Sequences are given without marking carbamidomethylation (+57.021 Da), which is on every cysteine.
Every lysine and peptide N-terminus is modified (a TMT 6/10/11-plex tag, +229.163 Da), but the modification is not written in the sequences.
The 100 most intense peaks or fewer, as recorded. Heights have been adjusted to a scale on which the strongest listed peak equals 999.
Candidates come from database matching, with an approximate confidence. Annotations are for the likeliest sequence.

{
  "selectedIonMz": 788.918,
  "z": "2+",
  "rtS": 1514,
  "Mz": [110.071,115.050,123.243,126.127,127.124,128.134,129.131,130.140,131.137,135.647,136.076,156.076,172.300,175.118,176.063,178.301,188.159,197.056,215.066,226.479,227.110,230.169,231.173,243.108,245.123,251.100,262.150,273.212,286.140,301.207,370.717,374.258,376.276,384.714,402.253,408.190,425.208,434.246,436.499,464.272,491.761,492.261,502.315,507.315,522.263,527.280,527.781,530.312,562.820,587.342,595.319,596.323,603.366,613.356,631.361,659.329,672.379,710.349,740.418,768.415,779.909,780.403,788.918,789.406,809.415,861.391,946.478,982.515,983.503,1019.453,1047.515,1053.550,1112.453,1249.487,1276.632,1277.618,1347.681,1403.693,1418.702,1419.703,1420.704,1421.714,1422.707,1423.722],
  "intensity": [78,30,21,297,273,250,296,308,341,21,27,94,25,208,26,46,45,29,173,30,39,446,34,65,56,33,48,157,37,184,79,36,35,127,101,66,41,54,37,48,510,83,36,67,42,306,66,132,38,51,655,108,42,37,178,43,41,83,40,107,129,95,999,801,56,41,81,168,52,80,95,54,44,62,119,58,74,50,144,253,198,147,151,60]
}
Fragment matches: 175.118 -> y(1); 262.150 -> y(2); 425.208 -> y(3); 595.319 -> y(5); 710.349 -> y(6); 809.415 -> y(7); 946.478 -> y(8); 1047.515 -> y(9); 1276.632 -> y(11); 301.207 -> b(1); 402.253 -> b(2); 530.312 -> b(3); 631.361 -> b(4); 768.415 -> b(5); 434.246 -> b(6)^2; 982.515 -> b(7); 491.761 -> b(7)^2; 1053.550 -> b(8); 527.280 -> b(8)^2; 245.123 -> y(2)-NH3; 408.190 -> y(3)-NH3; 613.356 -> b(4)-H2O; 273.212 -> a(1); 374.258 -> a(2); 502.315 -> a(3); 603.366 -> a(4); 779.909 -> prec-H2O^2; 788.918 -> prec^2; 251.100 -> internal YS; 286.140 -> internal VDA; 110.071 -> Imm-H; 136.076 -> Imm-Y; 230.169 -> cleaved tag; 126.127 -> reporter; 127.124 -> reporter; 128.134 -> reporter; 129.131 -> reporter; 130.140 -> reporter; 131.137 -> reporter; 231.173 -> cleaved tag iso1; 492.261 -> b(7)^2 iso1; 527.781 -> b(8)^2 iso1; 596.323 -> y(5) iso1
Candidates: {"ATQTHVDAVYSR": 0.99}
Modified residues: only the fixed ones | Bond coverage: 11 of 11 | Protein match: HEAT repeat-containing protein 5B (Heatr5b, Q8C547) | Residues: 343-354 | Protein's organism: Mus musculus | Neutral mass: 1575.821 Da | Order not shown by the fragments: none

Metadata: The study covers Homo sapiens and Mus musculus. Sample conditions: method: TMT isobaric labelling, high pH reversed-phase fractionation, nanoLC-MS/MS DDA; fraction: fraction 7. Enzymatic digestion was performed using trypsin. Fragmentation by HCD.